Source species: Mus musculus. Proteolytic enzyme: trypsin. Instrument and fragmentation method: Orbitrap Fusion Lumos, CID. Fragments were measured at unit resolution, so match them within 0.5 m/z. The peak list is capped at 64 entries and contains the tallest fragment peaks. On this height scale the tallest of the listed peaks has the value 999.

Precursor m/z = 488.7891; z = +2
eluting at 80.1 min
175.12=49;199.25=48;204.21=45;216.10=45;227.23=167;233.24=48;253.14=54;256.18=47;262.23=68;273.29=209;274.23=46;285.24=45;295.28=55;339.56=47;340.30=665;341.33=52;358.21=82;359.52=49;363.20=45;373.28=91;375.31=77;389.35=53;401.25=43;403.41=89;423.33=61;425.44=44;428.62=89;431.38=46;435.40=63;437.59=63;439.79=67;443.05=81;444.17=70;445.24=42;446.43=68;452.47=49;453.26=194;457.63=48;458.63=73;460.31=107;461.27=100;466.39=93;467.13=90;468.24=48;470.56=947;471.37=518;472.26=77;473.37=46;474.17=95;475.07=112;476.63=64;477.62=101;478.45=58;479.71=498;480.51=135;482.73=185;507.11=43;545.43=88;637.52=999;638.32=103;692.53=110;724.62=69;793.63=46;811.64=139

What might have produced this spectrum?
ILLPSLSSF (prob. 99%)

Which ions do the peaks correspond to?
199.25 → a2
227.23 → b2
253.14 → y2
340.30 → b3 or y3
453.26 → y4
479.71 → p-H2O²⁺
637.52 → b6 or y6
724.62 → b7
793.63 → b8-H2O
811.64 → b8

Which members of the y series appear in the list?
y2 and y4.

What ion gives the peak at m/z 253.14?
The ion y2 gives the peak at m/z 253.14; it corresponds to the last 2 residues (SF), charge 1+.

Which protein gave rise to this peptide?
Guided entry of tail-anchored proteins factor 1 (Get1, Q8K0D7), residues 26 to 34.